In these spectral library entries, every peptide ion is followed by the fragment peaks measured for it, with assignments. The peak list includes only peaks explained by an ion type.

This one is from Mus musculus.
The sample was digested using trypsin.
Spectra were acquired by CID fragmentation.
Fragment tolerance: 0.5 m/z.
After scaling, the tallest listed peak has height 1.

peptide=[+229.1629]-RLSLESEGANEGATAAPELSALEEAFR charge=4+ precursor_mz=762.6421
322.17 [0.14] = y2
522.08 [0.13] = y4
631.49 [0.45] = y11^2+
651.15 [0.14] = y5
652.29 [0.06] = y5 iso1
772.70 [0.09] = b13^2+
822.92 [0.12] = b14^2+
835.33 [0.08] = y7
836.38 [0.05] = y7 iso1
858.64 [0.45] = b15^2+
894.15 [1.00] = b16^2+
1143.07 [0.10] = b21^2+
1261.38 [0.19] = y11
1262.45 [0.17] = y11 iso1
Estimated probability: 0.99

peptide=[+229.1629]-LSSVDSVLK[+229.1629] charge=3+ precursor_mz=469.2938
245.18 [0.03] = y2^2+
294.76 [0.02] = y3^2+
376.19 [0.31] = y1
377.11 [0.05] = y1 iso1
409.67 [0.03] = b6^2+
445.46 [0.06] = y6^2+
450.28 [0.60] = b7-18^2+
459.35 [1.00] = b7^2+
463.25 [0.13] = precursor-18^3+
489.23 [0.68] = y2 or a3
506.73 [0.03] = b8-18^2+
515.85 [0.62] = b8^2+
818.37 [0.04] = b6
Estimated probability: 0.99